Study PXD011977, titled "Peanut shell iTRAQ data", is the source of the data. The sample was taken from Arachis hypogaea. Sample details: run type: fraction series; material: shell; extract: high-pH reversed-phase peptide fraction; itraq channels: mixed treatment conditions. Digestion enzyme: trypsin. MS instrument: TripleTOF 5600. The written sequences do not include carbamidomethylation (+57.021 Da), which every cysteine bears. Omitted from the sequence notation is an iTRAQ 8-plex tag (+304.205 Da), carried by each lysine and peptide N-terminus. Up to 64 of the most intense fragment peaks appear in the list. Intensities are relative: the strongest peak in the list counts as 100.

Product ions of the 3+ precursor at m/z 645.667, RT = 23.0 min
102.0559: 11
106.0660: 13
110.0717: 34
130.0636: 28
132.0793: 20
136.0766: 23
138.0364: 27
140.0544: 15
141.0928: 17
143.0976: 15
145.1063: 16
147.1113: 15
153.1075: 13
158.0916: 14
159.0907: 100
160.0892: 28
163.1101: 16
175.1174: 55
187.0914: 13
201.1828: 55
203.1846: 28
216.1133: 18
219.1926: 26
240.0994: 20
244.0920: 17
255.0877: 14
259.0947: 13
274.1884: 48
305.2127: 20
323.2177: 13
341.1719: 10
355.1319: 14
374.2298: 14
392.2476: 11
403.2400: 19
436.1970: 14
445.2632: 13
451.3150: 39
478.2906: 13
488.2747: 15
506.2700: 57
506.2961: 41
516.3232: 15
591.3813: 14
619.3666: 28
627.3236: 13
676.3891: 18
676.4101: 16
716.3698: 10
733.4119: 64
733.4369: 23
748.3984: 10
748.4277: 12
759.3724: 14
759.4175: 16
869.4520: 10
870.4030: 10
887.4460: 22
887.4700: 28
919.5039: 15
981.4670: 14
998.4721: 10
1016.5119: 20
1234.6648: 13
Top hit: SNLGGWEQDQLEVR (almost certain)
Modified residues: only the fixed ones | Calculated monoisotopic mass: 1933.9801 Da | Explained intensity: 42% | Backbone bonds with an ion: 12 of 13 | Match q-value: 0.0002 | Protein: Uncharacterized protein (Ahy_B09g099268, A0A444XTH0) | Position in protein: 89-102 | Protein's organism: Arachis hypogaea
Peak annotations: 175.1174: y1, 274.1884: y2, 403.2400: y3, 516.3232: y4, 759.4175: y6, 887.4700: y7, 1016.5119: y8, 392.2476: b1, 506.2961: b2, 619.3666: b3, 676.3891: b4, 733.4119: b5, 919.5039: b6, 158.0916: y1-17, 869.4520: y7-18, 998.4721: y8-18, 488.2747: b2-18, 478.2906: a2, 591.3813: a3, 102.0559: imm E, 159.0907: imm W, 305.2127: cleaved tag